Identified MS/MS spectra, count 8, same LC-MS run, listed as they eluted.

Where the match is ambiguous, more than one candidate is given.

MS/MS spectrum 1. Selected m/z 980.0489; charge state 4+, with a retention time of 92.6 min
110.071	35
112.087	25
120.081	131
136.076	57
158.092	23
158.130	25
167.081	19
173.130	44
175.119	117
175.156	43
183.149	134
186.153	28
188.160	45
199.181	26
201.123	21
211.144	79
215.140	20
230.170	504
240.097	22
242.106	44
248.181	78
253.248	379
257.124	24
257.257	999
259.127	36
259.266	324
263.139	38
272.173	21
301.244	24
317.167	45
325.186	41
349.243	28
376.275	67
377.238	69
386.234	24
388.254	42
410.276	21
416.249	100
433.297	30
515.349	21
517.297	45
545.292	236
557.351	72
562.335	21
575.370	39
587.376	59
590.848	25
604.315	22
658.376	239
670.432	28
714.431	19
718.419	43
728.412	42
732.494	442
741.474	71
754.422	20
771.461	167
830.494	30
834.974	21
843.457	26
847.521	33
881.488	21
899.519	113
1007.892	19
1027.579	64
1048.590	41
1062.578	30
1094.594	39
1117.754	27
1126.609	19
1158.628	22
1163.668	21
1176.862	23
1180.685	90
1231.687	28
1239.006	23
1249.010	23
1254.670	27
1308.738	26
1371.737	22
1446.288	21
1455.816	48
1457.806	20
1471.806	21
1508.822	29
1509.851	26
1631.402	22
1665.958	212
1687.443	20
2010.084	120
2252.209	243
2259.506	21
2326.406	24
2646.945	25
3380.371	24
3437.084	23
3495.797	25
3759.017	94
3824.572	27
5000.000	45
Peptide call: [+229.1629]-WELLQQMNVGTRPINLEPIFQGYIDSLK[+229.1629]R, very strong, 99%
Fragment assignments: 112.087 Imm-R-NH3 | 120.081 Imm-F | 136.076 Imm-Y | 158.092 y1-NH3 | 175.119 y1 | 230.170 intact tag | 325.186 PIN internal | 388.254 a1 | 416.249 b1 | 515.349 y2-NH3 | 517.297 a2 | 545.292 b2 | 562.335 y7^2+ | 590.848 y8^2+ | 658.376 b3 | 728.412 y10^2+ | 732.494 y4 | 771.461 b4 | 830.494 y5-NH3 | 843.457 b12^2+ | 847.521 y5 | 899.519 b5 | 1027.579 b6 | 1126.609 b17^2+ | 1158.628 b7 | 1163.668 y8-NH3 | 1180.685 y8 | 1231.687 b19^2+ | 1308.738 y9 | 1371.737 b9 | 1455.816 y10 | 1665.958 y12 | 2010.084 b15 | 2252.209 b17

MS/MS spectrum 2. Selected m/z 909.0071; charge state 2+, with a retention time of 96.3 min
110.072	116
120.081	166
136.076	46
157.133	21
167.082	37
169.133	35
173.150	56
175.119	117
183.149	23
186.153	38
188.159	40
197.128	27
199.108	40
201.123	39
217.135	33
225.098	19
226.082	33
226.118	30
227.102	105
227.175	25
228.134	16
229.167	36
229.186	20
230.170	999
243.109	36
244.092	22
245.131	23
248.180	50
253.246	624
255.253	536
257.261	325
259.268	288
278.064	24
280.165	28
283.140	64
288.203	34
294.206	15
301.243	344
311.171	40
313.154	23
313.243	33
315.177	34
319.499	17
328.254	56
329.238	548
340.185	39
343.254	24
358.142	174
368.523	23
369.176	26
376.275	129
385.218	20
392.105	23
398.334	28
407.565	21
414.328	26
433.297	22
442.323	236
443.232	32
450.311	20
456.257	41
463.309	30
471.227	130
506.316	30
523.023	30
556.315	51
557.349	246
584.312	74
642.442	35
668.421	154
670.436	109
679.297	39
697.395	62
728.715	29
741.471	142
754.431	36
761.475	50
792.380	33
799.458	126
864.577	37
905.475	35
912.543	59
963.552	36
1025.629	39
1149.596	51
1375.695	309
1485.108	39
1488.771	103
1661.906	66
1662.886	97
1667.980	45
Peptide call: [+229.1629]-VLPEMILIC[+45.9877]QNLR, strong, 90%
Fragment assignments: 175.119 y1 | 230.170 intact tag | 288.203 y2 | 301.243 a1 | 329.238 b1 | 340.185 LPE internal | 358.142 PEM internal | 385.218 y3-NH3 | 392.105 C[+45.9877]QN internal | 414.328 a2 | 442.323 b2 | 471.227 LPEM internal | 584.312 PEMIL internal | 668.421 b4 | 679.297 y5 | 697.395 PEMILI internal | 792.380 y6 | 799.458 b5 | 905.475 y7 | 912.543 b6 | 1025.629 b7 | 1149.596 y9 | 1375.695 y11 | 1488.771 y12

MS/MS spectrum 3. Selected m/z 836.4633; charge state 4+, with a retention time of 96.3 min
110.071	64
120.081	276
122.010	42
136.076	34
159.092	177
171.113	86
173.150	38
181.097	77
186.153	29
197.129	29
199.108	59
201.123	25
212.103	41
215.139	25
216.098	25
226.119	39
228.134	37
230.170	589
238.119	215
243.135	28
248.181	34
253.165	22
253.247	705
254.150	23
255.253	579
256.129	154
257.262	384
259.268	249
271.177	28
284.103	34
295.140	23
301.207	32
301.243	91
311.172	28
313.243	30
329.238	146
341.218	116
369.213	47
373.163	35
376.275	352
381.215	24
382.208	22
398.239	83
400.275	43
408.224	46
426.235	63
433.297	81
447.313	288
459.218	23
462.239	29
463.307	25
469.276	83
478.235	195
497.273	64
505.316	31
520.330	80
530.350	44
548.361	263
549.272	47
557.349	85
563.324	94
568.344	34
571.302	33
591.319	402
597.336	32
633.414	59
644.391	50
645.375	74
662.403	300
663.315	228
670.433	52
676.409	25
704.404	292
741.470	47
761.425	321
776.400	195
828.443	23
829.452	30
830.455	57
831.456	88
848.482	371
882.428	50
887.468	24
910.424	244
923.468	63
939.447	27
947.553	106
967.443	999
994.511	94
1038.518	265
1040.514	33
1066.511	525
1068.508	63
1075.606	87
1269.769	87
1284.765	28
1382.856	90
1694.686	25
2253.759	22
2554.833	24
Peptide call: [+229.1629]-AVC[+45.9877]NLFALEGATVVFTFVK[+229.1629]GHEEK[+229.1629], strong, 90%
Fragment assignments: 110.071 Imm-H | 120.081 Imm-F | 230.170 intact tag | 253.165 y2^2+ | 301.207 b1 | 376.275 y1 | 400.275 b2 | 505.316 y2 | 549.272 b3 | 663.315 b4 | 776.400 b5 | 828.443 y5 | 923.468 b6 | 994.511 b7 | 1284.765 y7

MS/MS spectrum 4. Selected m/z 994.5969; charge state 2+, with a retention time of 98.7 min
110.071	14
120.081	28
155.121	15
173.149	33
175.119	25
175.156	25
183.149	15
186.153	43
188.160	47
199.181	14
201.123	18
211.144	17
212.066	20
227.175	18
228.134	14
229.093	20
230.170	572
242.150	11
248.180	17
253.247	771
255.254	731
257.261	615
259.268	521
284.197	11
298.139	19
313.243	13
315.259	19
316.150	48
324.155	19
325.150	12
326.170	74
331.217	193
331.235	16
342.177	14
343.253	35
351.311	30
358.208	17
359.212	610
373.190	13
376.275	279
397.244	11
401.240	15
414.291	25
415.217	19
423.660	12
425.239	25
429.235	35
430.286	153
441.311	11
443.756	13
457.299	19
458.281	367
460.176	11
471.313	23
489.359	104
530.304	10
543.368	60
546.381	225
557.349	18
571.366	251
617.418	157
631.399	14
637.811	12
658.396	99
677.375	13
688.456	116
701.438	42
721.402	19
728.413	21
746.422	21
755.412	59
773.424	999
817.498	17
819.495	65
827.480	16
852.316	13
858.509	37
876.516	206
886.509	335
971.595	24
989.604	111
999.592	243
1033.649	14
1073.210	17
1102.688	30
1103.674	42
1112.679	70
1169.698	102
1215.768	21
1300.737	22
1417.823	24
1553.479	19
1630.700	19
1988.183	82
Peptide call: [+229.1629]-EVLSDILLGMAAGLK[+229.1629], very strong, 99%
Fragment assignments: 199.181 IL-CO internal | 201.123 LS internal | 227.175 IL internal | 230.170 intact tag | 242.150 AGL internal | 284.197 LLG internal | 298.139 LSD-H2O internal | 316.150 LSD internal | 331.217 a1 | 359.212 b1 | 373.190 LGMA internal | 376.275 y1 | 415.217 VLSD internal | 429.235 LSDI internal | 430.286 a2 | 458.281 b2 | 489.359 y2 | 543.368 a3 | 546.381 y3 | 571.366 b3 | 617.418 y4 | 658.396 b4 | 688.456 y5 | 755.412 b5-H2O | 773.424 b5 | 819.495 y6 | 858.509 a6 | 876.516 y7 | 886.509 b6 | 971.595 a7 | 989.604 y8 | 999.592 b7 | 1102.688 y9 | 1112.679 b8 | 1169.698 b9 | 1215.768 y10 | 1300.737 b10 | 1417.823 y12 | 1988.183 precursor

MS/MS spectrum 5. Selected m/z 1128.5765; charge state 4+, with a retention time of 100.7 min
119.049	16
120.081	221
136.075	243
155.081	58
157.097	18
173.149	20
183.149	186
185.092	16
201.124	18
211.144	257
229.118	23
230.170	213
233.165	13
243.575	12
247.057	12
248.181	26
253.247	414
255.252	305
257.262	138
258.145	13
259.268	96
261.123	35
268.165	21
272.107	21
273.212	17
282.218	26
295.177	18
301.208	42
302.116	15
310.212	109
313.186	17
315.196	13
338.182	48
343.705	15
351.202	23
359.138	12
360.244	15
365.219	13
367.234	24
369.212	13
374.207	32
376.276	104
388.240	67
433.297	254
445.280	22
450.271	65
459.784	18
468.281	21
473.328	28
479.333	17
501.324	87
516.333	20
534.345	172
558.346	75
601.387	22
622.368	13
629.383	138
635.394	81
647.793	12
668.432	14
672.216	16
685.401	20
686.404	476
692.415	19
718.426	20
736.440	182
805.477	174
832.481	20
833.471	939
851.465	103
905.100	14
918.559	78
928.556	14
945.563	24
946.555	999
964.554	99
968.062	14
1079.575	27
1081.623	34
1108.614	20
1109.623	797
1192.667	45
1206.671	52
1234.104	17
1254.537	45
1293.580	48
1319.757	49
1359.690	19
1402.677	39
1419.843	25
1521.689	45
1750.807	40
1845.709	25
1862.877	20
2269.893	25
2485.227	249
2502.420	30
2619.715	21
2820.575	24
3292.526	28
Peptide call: [+229.1629]-ASIGAGFIYPLVGTMSTMPGLPTRPC[+45.9877]FYDIDIDTTTGK[+229.1629], strong, 90%
Fragment assignments: 120.081 Imm-F | 136.075 Imm-Y | 155.081 PG internal | 157.097 VG internal | 183.149 PL-CO internal | 201.124 SI internal | 211.144 PL internal | 229.118 DI internal | 230.170 intact tag | 247.057 PC[+45.9877] internal | 258.145 SIG internal | 261.123 YP internal | 268.165 PGL internal | 273.212 a1 | 301.208 b1 | 310.212 PLV internal | 360.244 a2 | 365.219 PGLP internal | 367.234 PLVG internal | 369.212 GLPT internal | 374.207 IYP internal | 376.276 y1 | 388.240 b2 | 433.297 y2 | 468.281 PLVGT internal | 473.328 a3 | 501.324 b3 | 516.333 y3-H2O | 534.345 y3 | 558.346 b4 | 601.387 a5 | 622.368 PGLPTR internal | 629.383 b5 | 635.394 y4 | 672.216 PC[+45.9877]FYD internal | 686.404 b6 | 718.426 y5-H2O | 736.440 y5 | 805.477 a7 | 833.471 b7 | 851.465 y6 | 918.559 a8 | 946.555 b8 | 964.554 y7 | 1079.575 y8 | 1081.623 a9 | 1109.623 b9 | 1192.667 y9 | 1206.671 b10 | 1234.104 y20-H2O^2+ | 1319.757 b11 | 1402.677 y23^2+ | 2485.227 y20

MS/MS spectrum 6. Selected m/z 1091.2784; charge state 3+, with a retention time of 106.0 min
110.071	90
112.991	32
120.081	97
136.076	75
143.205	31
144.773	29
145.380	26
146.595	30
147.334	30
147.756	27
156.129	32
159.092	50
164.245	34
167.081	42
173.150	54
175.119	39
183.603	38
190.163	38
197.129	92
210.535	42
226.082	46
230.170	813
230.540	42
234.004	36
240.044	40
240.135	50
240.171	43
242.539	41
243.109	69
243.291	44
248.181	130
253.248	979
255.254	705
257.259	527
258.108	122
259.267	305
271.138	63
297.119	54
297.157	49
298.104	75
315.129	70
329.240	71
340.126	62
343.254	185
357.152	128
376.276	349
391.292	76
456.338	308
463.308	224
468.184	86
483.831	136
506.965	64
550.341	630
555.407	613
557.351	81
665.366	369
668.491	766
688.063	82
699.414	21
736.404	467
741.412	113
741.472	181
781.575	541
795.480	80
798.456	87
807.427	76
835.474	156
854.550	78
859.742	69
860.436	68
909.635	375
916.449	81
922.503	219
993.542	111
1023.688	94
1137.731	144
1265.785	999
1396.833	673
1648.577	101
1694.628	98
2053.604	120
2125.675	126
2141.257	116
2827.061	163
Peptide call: [+229.1629]-LLVLLQGGNQMVQEGALTALASVADSSK[+229.1629], very strong, 99%
Fragment assignments: 230.170 intact tag | 243.109 NQ internal | 258.108 QE internal | 297.119 QEG-H2O internal | 315.129 QEG internal | 343.254 b1 | 357.152 QGGN internal | 376.276 y1 | 456.338 b2 | 463.308 y2 | 550.341 y3 | 555.407 b3 | 665.366 y4 | 668.491 b4 | 736.404 y5 | 781.575 b5 | 835.474 y6 | 909.635 b6 | 922.503 y7 | 993.542 y8 | 1265.785 b10

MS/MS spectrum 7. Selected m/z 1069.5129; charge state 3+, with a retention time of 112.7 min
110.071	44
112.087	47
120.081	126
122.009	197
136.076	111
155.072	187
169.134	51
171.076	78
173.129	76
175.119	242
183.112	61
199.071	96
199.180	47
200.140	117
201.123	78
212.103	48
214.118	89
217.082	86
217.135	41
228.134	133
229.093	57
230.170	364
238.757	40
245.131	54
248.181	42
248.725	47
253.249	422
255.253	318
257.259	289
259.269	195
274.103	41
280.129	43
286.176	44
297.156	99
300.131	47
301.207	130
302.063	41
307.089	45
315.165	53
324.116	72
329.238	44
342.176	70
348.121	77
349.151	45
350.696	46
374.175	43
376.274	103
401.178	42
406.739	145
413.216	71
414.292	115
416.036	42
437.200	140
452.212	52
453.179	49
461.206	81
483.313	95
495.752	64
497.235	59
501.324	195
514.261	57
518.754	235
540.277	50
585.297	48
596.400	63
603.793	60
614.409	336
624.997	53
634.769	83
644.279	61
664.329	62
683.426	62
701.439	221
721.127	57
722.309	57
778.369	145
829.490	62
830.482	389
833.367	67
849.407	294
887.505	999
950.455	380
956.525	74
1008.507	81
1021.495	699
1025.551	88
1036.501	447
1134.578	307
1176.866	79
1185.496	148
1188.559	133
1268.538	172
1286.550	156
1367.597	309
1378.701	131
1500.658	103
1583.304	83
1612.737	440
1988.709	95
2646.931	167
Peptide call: [+229.1629]-ALSLSEGC[+45.9877]C[+45.9877]TVNLSEMLIATANNIIC[+45.9877]R, strong, 90%
Fragment assignments: 112.087 Imm-R-NH3 | 173.129 LS-CO internal | 175.119 y1 | 183.112 LS-H2O internal | 199.071 SE-H2O internal | 200.140 NL-CO internal | 201.123 LS internal | 214.118 VN internal | 217.082 SE internal | 217.135 ML-CO internal | 228.134 NL internal | 229.093 NN internal | 230.170 intact tag | 245.131 ML internal | 274.103 SEG internal | 286.176 IAT internal | 297.156 TVN-H2O internal | 300.131 ANN internal | 301.207 b1 | 307.089 y2-NH3 | 315.165 TVN internal | 324.116 y2 | 342.176 NNI internal | 348.121 SEM internal | 374.175 EML internal | 401.178 TANN internal | 413.216 ANNI internal | 414.292 b2 | 437.200 y3 | 461.206 LSEM internal | 483.313 b3-H2O | 501.324 b3 | 596.400 b4-H2O | 614.409 b4 | 664.329 y5 | 683.426 b5-H2O | 701.439 b5 | 778.369 y6 | 830.482 b6 | 849.407 y7 | 887.505 b7 | 950.455 y8 | 1008.507 a8 | 1021.495 y9 | 1036.501 b8 | 1134.578 y10 | 1185.496 b9 | 1268.538 b10-H2O | 1286.550 b10 | 1367.597 b11-H2O | 1378.701 y12 | 1612.737 b13

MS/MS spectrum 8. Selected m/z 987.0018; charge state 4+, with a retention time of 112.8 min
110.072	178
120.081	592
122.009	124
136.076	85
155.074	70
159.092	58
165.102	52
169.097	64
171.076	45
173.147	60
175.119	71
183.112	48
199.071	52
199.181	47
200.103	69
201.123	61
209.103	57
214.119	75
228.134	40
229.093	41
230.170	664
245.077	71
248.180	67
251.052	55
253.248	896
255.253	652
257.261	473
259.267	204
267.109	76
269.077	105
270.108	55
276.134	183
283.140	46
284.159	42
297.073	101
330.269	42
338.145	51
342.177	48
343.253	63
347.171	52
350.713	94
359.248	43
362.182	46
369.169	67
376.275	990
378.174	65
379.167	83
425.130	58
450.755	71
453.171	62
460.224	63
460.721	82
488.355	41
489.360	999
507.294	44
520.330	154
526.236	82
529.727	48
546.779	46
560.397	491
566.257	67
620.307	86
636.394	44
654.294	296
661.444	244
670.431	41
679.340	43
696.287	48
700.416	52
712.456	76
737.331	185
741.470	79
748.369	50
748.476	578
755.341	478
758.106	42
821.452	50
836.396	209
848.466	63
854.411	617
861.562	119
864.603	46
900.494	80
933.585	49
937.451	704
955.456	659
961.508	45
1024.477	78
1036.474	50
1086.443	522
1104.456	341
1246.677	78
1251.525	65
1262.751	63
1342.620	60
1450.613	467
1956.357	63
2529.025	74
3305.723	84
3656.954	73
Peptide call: [+229.1629]-C[+45.9877]FQTVTC[+45.9877]FQAVVNNLEDAHELIDTAISTALK[+229.1629], strong, 90%
Fragment assignments: 110.072 Imm-H | 120.081 Imm-F | 183.112 TV-H2O internal | 200.103 QA internal | 201.123 TV internal | 209.103 AH internal | 214.119 VN internal | 228.134 NL internal | 229.093 NN internal | 230.170 intact tag | 245.077 ED internal | 251.052 TC[+45.9877] internal | 267.109 HE internal | 269.077 C[+45.9877]F-CO internal | 276.134 FQ internal | 297.073 C[+45.9877]F internal | 338.145 AHE internal | 342.177 NNL internal | 347.171 FQA internal | 359.248 y1-NH3 | 376.275 y1 | 379.167 b1 | 425.130 C[+45.9877]FQ internal | 453.171 EDAH internal | 489.360 y2 | 526.236 b2 | 560.397 y3 | 654.294 b3 | 661.444 y4 | 737.331 b4-H2O | 748.476 y5 | 755.341 b4 | 836.396 b5-H2O | 854.411 b5 | 861.562 y6 | 937.451 b6-H2O | 955.456 b6 | 1086.443 b7-H2O | 1104.456 b7 | 1251.525 b8 | 1342.620 b21^2+ | 1450.613 b10

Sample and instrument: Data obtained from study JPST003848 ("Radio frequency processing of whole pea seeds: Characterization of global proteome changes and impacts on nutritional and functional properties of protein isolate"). Sample: Lathyrus oleraceus subsp. oleraceus. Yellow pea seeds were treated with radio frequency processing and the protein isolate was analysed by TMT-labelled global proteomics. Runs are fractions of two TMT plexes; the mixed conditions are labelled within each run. Recorded for this sample: material: seed protein isolate. Proteolytic enzyme: trypsin. Instrument of acquisition: Q Exactive.